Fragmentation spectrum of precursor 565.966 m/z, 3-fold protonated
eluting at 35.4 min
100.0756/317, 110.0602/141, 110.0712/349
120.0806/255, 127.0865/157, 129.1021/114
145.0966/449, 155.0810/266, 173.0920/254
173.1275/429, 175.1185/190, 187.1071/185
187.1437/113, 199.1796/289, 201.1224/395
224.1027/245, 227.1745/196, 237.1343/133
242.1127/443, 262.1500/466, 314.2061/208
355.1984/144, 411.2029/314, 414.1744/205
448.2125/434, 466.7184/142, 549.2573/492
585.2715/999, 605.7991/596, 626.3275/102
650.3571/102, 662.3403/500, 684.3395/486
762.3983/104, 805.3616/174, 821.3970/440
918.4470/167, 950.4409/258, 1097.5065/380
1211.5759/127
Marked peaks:
110.0712: imm H
120.0806: imm F
145.0966: a2
155.0810: b2-H2O
173.0920: b2
173.1275: int. SL-CO
175.1185: y1
199.1796: int. LL-CO
201.1224: int. SL
227.1745: int. LL
237.1343: int. HV
242.1127: b3-H2O
262.1500: y2
314.2061: int. SLL
355.1984: b4-H2O
411.2029: y7²⁺
414.1744: int. FEH
448.2125: y4
466.7184: y8-H2O²⁺
549.2573: y9²⁺
585.2715: y5
605.7991: y10²⁺
662.3403: y11²⁺
684.3395: y6
762.3983: y13²⁺
821.3970: y7
950.4409: y8
1097.5065: y9
Peptide candidates:
1. ATSLLLFEHVHGESR, high, 99%
Calculated mass: 1694.8740 Da
Backbone bonds with an ion: 11 of 14
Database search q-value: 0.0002
Observed mass: 1694.876 Da
Order not fixed by the main ion series: A1-T2, S3-L4, G12-E13

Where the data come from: Protease for the digest: trypsin. The peptides were measured on Q Exactive HF.